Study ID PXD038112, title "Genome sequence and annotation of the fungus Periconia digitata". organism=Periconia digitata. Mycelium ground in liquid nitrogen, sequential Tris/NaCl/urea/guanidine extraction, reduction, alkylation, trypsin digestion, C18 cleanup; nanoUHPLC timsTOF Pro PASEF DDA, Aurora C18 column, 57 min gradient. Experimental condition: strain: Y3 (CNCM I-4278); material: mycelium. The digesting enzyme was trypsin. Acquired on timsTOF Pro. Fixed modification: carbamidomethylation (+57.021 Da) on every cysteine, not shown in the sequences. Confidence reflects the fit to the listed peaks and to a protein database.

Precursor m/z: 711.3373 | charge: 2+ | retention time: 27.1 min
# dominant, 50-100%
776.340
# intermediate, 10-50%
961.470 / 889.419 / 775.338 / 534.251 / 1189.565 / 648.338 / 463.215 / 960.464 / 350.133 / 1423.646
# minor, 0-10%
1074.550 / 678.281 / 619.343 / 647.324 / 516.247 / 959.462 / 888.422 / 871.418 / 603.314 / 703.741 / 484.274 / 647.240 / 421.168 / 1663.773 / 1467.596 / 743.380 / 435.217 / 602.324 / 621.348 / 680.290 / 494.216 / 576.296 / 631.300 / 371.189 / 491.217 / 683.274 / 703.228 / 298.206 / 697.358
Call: AYDIALPGEGCAGK, probable
Mods: only the fixed ones
Chemical formula: C61H96N16O21S
Calculated monoisotopic mass: 1420.6657 Da
Mass error: -3.9 ppm
Backbone bonds with an ion: 5 of 13
From protein: Putative peptidase domain-containing protein (PDIGIT_LOCUS2863, A0A9W4U5V0)
Residues: 239-252
Organism: Periconia digitata
Specificity: one end was not made by the enzyme
Ion assignments: 350.133 = b3+, 463.215 = b4+, 516.247 = b5-H2O+, 534.251 = b5+, 678.281 = y7+, 775.338 = y8+, 888.422 = y9+, 959.462 = y10+